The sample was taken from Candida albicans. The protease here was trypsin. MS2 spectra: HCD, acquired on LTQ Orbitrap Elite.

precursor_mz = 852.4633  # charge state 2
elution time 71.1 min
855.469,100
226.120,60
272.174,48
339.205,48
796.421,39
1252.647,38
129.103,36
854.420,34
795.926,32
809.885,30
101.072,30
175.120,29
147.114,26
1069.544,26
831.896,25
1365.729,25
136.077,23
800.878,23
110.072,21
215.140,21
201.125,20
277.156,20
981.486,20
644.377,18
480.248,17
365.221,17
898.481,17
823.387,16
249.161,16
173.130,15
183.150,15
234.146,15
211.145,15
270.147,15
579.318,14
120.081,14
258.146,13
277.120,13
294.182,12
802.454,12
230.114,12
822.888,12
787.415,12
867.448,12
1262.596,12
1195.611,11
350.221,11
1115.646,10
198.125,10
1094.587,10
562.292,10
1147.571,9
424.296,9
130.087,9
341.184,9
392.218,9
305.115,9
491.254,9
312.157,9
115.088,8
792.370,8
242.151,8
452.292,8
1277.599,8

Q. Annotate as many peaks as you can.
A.
| m/z | ion |
|---|---|
| 147.114 | y(1) +K |
| 234.146 | y(2) +S |
| 392.218 | y(4) +SA |
| 867.448 | y(9) |
| 981.486 | y(10) +N |
| 491.254 | y(10)++ |
| 1252.647 | y(13) +GTL |
| 1365.729 | y(14) +I |
| 795.926 | y(16)++ +PQ |
| 211.145 | b(2) +IP |
| 339.205 | b(3) +Q |
| 452.292 | b(4) +I |
| 129.103 | y(1)-H2O |
| 130.087 | y(1)-NH3 |
| 787.415 | y(16)-NH3++ |
| 183.150 | a(2) |
| 424.296 | a(4) |
| 101.072 | immonium Q |
| 796.421 | y(16)++ isotope |

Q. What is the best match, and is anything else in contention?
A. IPQIGTLNATTTTSASK [very strong]

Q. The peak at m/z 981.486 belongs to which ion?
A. Peak m/z 981.486 -> y(10): the last 10 residues (NATTTTSASK), charge 1+.

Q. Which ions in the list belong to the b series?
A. b2, b3 and b4.

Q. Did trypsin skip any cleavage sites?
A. None were missed.